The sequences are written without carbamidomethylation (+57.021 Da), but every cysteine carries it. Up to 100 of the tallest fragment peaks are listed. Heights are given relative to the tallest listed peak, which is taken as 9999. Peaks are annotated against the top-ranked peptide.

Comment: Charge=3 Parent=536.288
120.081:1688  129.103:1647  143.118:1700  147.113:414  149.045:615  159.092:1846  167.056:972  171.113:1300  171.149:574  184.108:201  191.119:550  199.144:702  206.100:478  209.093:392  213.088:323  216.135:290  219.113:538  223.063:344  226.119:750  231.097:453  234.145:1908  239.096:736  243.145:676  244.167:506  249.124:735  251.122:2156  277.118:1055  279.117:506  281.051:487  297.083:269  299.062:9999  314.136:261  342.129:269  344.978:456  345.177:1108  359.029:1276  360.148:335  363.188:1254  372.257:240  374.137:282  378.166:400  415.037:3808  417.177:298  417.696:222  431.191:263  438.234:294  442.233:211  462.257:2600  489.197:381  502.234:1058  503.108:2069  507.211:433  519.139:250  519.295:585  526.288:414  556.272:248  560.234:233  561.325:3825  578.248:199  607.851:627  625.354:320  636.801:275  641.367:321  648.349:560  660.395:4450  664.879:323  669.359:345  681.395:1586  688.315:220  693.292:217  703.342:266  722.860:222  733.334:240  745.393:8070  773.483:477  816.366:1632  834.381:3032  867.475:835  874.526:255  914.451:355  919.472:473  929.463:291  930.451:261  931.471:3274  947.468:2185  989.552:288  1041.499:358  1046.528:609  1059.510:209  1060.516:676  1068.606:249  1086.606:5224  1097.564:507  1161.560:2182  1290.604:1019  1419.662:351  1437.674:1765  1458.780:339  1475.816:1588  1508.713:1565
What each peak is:
147.113: y1
234.145: y2
363.188: y3
462.257: y4
561.325: y5
660.395: y6
773.483: y7
874.526: y8
989.552: y9
1086.606: y10
607.851: y11 2+
664.879: y12 2+
1475.816: y13
279.117: b2
733.334: b6
834.381: b7
417.696: b7 2+
947.468: b8
1046.528: b9
129.103: y1-H2O
216.135: y2-H2O
345.177: y3-H2O
1458.780: y13-NH3
816.366: b7-H2O
929.463: b8-H2O
251.122: a2
919.472: a8
314.136: int PDT
442.233: int KPDT
526.288: int PDTIV
625.354: int PDTIVV
120.081: immonium F
Rank 1: MFNKPDTIVVVESK
Probability: 0.99
Next best: n/a
Modifications: none | Theoretical neutral mass: 1605.8436 Da | Explained intensity: 38% | Backbone bonds with an ion: 13 of 13 | Species: Trichoplusia ni

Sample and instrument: Species in the dataset: Spodoptera frugiperda and Trichoplusia ni. Sample details: strain: High Five; material: cells; extract: tryptic peptides, high pH reversed-phase prefractionated; method: MaxQuant Andromeda peak list, HCD FTMS. Peptides were generated by digestion with trypsin. The software merged each recognised isotope cluster into one peak at charge 1.